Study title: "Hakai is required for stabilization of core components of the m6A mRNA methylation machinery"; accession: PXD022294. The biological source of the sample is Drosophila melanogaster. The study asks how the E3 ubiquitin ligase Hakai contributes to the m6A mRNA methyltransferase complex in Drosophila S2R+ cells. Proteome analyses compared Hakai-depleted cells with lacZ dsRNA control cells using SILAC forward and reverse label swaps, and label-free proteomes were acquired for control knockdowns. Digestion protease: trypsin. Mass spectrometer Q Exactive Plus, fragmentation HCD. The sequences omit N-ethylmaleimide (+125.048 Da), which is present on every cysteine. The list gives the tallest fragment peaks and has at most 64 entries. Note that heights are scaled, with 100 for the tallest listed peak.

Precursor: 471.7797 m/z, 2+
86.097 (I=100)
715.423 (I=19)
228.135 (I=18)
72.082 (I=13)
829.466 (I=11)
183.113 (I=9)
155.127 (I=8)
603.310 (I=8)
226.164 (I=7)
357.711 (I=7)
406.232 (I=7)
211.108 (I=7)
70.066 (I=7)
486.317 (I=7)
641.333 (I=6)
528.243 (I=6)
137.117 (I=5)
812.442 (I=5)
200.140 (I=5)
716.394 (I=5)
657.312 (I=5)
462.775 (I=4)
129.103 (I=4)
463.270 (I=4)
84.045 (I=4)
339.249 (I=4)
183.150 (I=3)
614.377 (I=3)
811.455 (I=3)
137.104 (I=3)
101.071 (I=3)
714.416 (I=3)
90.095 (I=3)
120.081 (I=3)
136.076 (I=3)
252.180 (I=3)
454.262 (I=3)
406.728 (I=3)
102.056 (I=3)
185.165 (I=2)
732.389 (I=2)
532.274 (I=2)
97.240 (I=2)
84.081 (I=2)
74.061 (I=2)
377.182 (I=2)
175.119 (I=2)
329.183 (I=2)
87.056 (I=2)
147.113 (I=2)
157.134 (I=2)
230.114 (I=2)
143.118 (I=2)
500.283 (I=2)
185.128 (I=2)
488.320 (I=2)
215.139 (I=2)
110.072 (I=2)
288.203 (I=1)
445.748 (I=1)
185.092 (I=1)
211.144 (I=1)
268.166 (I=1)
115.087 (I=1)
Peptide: LNTQFLAK[+8.0142] (high)
Mods: a heavy SILAC label on K8
Elemental formula: C37[13C]6H71N9[15N]2O12
Calculated mass: 941.5426 Da
Precursor error: +2.4 ppm
Explained intensity: 66%
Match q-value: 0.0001
Peak identities: 155.127 = y1 +K[+8.0142], 226.164 = y2 +A, 339.249 = y3 +L, 486.317 = y4 +F, 614.377 = y5 +Q, 715.423 = y6 +T, 829.466 = y7 +N, 228.135 = b2 +LN, 329.183 = b3 +T, 137.117 = y1-H2O, 811.455 = y7-H2O, 812.442 = y7-NH3, 406.232 = y7-H2O^2, 406.728 = y7-NH3^2, 211.108 = b2-NH3, 200.140 = a2, 462.775 = parent-H2O^2, 463.270 = parent-NH3^2, 157.134 = int LA-CO, 185.128 = int LA, 230.114 = int TQ, 377.182 = int TQF, 74.061 = immonium T, 84.045 = immonium Q-NH3, 86.097 = immonium L/I, 87.056 = immonium N, 101.071 = immonium Q, 120.081 = immonium F